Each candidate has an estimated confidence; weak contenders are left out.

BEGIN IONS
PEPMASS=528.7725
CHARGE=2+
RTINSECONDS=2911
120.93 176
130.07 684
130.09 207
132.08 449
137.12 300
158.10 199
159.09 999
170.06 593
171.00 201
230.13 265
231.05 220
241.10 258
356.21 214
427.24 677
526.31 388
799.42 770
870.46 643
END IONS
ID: WAC[Carbamidomethyl]LVAGGSK[Label:13C(6)15N(2)]
Match probability: 0.99
Chemical formula: C40[13C]6H73N11[15N]2O13S
Explained intensity: 59%
Bonds covered: 5 of 9
From protein: Adhesion G protein-coupled receptor E5 (ADGRE5, P48960)
Residues: 800-809
Taxon: Homo sapiens
Observed mass: 1055.530 Da
Order not fixed by the main ion series: C3-L4, G7-K10
Interpreted peaks: [(356.21, "y4"), (427.24, "y5"), (526.31, "y6"), (799.42, "y8"), (870.46, "y9"), (137.12, "y1-H2O"), (230.13, "a2"), (159.09, "W immonium")]

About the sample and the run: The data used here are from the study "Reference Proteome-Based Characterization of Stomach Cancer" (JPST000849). Sample source (organism): Homo sapiens. Conditions of this sample: strain: SNU-5; material: cells; health: stomach cancer; fraction: fraction 7. enzyme=trypsin. Fragmentation was carried out by HCD, with Q Exactive as the instrument.